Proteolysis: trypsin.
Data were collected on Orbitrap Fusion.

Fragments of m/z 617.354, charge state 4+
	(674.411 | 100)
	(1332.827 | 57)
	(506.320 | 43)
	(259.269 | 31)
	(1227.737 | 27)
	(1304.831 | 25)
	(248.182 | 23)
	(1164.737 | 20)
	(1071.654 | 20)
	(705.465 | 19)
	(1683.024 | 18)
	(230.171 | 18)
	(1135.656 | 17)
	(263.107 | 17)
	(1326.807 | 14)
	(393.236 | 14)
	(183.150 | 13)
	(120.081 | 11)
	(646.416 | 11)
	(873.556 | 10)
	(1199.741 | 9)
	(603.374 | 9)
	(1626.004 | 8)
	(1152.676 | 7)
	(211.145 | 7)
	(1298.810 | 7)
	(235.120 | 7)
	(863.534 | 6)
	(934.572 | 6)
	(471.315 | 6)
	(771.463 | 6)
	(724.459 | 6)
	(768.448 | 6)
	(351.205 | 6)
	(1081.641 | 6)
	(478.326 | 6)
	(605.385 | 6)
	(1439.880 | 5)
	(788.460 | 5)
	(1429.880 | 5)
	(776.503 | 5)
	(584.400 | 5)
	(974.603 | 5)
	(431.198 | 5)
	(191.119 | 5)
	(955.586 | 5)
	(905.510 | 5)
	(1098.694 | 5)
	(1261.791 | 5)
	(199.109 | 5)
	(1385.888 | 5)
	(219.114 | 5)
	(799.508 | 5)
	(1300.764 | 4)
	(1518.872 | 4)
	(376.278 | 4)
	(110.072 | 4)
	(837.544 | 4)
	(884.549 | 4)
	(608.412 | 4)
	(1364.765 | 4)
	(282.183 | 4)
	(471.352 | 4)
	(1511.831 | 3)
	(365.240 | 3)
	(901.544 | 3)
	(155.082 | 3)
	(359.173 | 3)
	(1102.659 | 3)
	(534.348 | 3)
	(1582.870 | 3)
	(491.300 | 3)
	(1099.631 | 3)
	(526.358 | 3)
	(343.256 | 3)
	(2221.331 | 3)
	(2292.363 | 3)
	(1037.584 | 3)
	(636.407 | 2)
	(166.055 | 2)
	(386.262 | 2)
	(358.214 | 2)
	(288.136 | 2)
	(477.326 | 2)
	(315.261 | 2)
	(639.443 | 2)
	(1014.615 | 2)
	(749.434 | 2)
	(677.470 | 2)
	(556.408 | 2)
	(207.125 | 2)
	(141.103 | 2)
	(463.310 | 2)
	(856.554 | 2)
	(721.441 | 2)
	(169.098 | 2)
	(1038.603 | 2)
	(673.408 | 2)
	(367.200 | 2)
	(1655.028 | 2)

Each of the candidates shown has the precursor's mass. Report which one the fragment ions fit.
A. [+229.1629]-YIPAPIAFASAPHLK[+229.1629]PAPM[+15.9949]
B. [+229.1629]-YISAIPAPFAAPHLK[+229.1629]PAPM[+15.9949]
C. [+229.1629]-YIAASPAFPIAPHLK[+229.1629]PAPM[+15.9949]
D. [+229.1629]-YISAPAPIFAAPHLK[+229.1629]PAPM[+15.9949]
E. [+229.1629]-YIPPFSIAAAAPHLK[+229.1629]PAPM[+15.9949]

A ([+229.1629]-YIPAPIAFASAPHLK[+229.1629]PAPM[+15.9949]). The b and y ion matches total 18 for A, 11 for B, 11 for C, 11 for D and 12 for E.

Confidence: firm, 98%
Peak annotations:
y1	166.055
y2	263.107
y4	431.198
y5	788.460
y6	901.544
y7	1038.603
y8	1135.656
y11	1364.765
y12	1511.831
y13	1582.870
b1	393.236
b2	506.320
b3	603.374
b4	674.411
b5	771.463
b6	884.549
b7	955.586
b8	1102.659
y2-CH4SO	199.109
y4-CH4SO	367.200
y5-CH4SO	724.459
y6-CH4SO	837.544
y7-CH4SO	974.603
y8-CH4SO	1071.654
y11-CH4SO	1300.764
y13-CH4SO	1518.872
a1	365.240
a2	478.326
a4	646.416
a6	856.554
internal IPA	282.183
internal K[+229.1629]PA	526.358
internal HLK[+229.1629]	608.412
internal LK[+229.1629]PA	639.443
internal PHLK[+229.1629]	705.465
internal PHLK[+229.1629]PA	873.556
immonium H	110.072
immonium F	120.081
cleaved tag	230.171